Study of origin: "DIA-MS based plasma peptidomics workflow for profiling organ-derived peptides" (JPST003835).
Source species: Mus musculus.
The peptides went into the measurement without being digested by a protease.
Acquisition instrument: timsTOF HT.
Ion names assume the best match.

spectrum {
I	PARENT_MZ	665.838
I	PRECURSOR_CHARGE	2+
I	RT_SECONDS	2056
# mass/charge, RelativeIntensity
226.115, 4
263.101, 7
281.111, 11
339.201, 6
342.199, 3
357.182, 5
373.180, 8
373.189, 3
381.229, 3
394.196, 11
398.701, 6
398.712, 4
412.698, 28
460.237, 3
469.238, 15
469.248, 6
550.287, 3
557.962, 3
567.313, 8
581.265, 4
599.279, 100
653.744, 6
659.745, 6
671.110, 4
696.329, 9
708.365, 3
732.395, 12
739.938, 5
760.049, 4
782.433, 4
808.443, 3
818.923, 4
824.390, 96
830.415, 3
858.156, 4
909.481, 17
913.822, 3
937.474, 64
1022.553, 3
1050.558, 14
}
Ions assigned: b5 = 599.279, b7 = 824.390, b8 = 937.474, b7^2 = 412.698, a8 = 909.481, b8^2 = 469.238, b9 = 1050.558, y6 = 732.395, y2 = 281.111, y3 = 394.196, b6 = 696.329, b3 = 373.180, int. PQILD = 567.313, y2-H2O = 263.101, int. PQI = 339.201, b5-H2O = 581.265, b8-H2O^2 = 460.237
Ranked matches:
* RSEPEPQILDF [high]
Mods: none
Molecular formula: C59H91N15O20
Theoretical neutral mass: 1329.6565 Da
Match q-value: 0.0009